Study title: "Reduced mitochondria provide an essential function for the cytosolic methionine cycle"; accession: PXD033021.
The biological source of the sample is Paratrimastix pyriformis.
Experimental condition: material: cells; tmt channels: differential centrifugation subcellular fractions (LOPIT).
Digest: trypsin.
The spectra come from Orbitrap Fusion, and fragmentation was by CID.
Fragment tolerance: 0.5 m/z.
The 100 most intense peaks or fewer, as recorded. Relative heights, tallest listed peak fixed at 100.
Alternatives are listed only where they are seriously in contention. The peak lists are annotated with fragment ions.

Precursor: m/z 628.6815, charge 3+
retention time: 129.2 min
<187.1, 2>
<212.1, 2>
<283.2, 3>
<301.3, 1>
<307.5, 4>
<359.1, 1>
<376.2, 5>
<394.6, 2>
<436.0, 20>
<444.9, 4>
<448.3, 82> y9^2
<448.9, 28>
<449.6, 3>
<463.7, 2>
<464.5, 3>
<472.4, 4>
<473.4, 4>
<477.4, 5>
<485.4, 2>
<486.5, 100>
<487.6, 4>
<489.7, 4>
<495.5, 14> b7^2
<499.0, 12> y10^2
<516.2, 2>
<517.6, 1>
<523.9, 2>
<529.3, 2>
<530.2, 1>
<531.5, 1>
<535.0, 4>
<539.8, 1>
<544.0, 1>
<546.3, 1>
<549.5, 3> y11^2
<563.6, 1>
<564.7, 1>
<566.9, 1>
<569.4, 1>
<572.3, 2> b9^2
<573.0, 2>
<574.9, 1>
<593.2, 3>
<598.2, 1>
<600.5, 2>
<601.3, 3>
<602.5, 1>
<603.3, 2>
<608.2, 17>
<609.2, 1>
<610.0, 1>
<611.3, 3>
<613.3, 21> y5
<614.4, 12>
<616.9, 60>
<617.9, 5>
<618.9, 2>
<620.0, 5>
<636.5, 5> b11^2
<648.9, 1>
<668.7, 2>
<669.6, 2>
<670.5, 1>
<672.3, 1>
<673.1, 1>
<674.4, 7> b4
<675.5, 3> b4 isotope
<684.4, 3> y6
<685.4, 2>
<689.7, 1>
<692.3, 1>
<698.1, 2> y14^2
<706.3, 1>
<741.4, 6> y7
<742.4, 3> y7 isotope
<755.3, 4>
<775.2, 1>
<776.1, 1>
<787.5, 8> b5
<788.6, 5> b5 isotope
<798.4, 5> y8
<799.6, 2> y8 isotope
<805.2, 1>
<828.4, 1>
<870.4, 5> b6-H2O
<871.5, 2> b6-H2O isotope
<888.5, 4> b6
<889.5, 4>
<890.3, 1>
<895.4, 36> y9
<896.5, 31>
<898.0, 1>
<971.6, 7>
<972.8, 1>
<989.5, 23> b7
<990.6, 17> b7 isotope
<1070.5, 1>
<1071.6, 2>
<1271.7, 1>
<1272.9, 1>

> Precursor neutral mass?
1883.023 Da [(m/z − 1.00728) × 3].

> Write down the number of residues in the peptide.
Its length is 16 residues.

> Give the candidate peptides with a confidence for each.
[TMT6plex]-MELALTTPGGAPPMLR, 0.99

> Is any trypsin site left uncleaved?
Missed cleavages: none.

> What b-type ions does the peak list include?
b4, b5, b6, b7, b9 and b11.

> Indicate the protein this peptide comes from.
Anaphase-promoting complex subunit 1 (PAPYR_4389, A0ABQ8UK94), residues 1592 to 1607.